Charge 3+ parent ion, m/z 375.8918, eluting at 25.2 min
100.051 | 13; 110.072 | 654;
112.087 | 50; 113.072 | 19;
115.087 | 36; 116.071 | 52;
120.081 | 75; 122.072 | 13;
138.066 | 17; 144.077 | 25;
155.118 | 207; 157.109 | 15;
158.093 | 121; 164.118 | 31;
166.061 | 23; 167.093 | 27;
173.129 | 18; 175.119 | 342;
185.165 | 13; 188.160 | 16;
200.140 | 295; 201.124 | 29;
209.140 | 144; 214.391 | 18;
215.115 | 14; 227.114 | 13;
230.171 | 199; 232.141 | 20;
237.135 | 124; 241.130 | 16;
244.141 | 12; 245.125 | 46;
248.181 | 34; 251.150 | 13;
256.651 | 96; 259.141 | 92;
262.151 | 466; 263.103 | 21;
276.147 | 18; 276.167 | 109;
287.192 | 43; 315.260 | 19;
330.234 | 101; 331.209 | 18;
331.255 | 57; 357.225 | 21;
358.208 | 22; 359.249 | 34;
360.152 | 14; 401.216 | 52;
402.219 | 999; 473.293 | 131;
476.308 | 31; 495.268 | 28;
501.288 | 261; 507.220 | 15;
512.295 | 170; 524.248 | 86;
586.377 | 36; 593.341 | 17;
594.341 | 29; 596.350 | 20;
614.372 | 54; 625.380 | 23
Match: (+229.16)-GDVIHVTR [near certain, 99%]
Mods: a TMT 6/10/11-plex tag on the N-terminus
Elemental formula: C46[13C]4H85N14[15N]O14
Theoretical neutral mass: 1124.6505 Da
Precursor error: +2.7 ppm
Intensity explained: 65%
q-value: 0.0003
Protein: Rho guanine nucleotide exchange factor 7 (Arhgef7, Q9ES28)
Species: Mus musculus
Observed mass: 1124.654 Da
Residues whose order the peaks leave open: H5-V6
Peak annotations:
100.051 | 13 "unknown"; 110.072 | 654 "H immonium";
112.087 | 50 "R-NH3 immonium"; 113.072 | 19 "unknown";
115.087 | 36 "unknown"; 116.071 | 52 "unknown";
120.081 | 75 "unknown"; 122.072 | 13 "unknown";
138.066 | 17 "unknown"; 144.077 | 25 "unknown";
155.118 | 207 "unknown"; 157.109 | 15 "y1-H2O";
158.093 | 121 "y1-NH3"; 164.118 | 31 "unknown";
166.061 | 23 "unknown"; 167.093 | 27 "unknown";
173.129 | 18 "int(VT-CO)"; 175.119 | 342 "y1";
185.165 | 13 "unknown"; 188.160 | 16 "unknown";
200.140 | 295 "unknown"; 201.124 | 29 "int(VT)";
209.140 | 144 "int(HV-CO)"; 214.391 | 18 "unknown";
215.115 | 14 "unknown"; 227.114 | 13 "unknown";
230.171 | 199 "whole tag"; 232.141 | 20 "unknown";
237.135 | 124 "int(HV)"; 241.130 | 16 "unknown";
244.141 | 12 "unknown"; 245.125 | 46 "unknown";
248.181 | 34 "unknown"; 251.150 | 13 "int(IH)";
256.651 | 96 "y4++"; 259.141 | 92 "y2-NH3";
262.151 | 466 "unknown"; 263.103 | 21 "unknown";
276.147 | 18 "unknown"; 276.167 | 109 "y2";
287.192 | 43 "b1"; 315.260 | 19 "unknown";
330.234 | 101 "unknown"; 331.209 | 18 "unknown";
331.255 | 57 "unknown"; 357.225 | 21 "y3-H2O";
358.208 | 22 "y3-NH3"; 359.249 | 34 "unknown";
360.152 | 14 "unknown"; 401.216 | 52 "unknown";
402.219 | 999 "b2"; 473.293 | 131 "a3";
476.308 | 31 "unknown"; 495.268 | 28 "y4-NH3";
501.288 | 261 "b3"; 507.220 | 15 "unknown";
512.295 | 170 "y4"; 524.248 | 86 "unknown";
586.377 | 36 "a4"; 593.341 | 17 "unknown";
594.341 | 29 "unknown"; 596.350 | 20 "unknown";
614.372 | 54 "b4"; 625.380 | 23 "y5"

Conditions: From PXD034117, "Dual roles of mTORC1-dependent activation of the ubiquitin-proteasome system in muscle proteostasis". Sampled organism(s): Mus musculus. Recorded for this sample: material: skeletal muscle. Digestion protease: trypsin. Tandem mass spectra were obtained on Q Exactive HF.